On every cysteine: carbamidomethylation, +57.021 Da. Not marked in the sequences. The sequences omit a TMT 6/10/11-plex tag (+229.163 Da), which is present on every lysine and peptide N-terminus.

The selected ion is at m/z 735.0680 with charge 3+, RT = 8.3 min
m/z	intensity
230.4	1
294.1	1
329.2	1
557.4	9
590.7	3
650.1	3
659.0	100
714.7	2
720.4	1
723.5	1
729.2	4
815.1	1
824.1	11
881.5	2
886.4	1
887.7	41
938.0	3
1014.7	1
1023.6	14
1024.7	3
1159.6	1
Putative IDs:
* VIDTNDHRPQFSTSK (confidence 90%)
Modified residues: only the fixed ones
Chemical formula: C90[13C]8H157N25[15N]2O30
Error: +1.0 ppm
Bonds covered: 6 of 14
Species: Homo sapiens
What each peak is:
| m/z | ion |
|---|---|
| 557.4 | b3 |
| 590.7 | y8^2 |
| 650.1 | y9-H2O^2 |
| 659.0 | y9^2 |
| 729.2 | precursor-H2O^3 |
| 824.1 | y12^2 |
| 881.5 | y13^2 |
| 887.7 | b6 |
| 938.0 | y14^2 |
| 1023.6 | y7 |

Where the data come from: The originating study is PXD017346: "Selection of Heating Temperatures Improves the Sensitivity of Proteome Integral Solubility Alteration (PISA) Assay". The sample was taken from Homo sapiens. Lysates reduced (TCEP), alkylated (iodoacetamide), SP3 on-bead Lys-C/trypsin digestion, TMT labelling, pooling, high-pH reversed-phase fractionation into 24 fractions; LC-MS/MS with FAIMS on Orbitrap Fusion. Sample details: material: cell line lysate. Digestion: trypsin. Acquisition details: instrument Orbitrap Fusion, fragmentation CID. The fragment scans are low resolution (about ±0.5 m/z).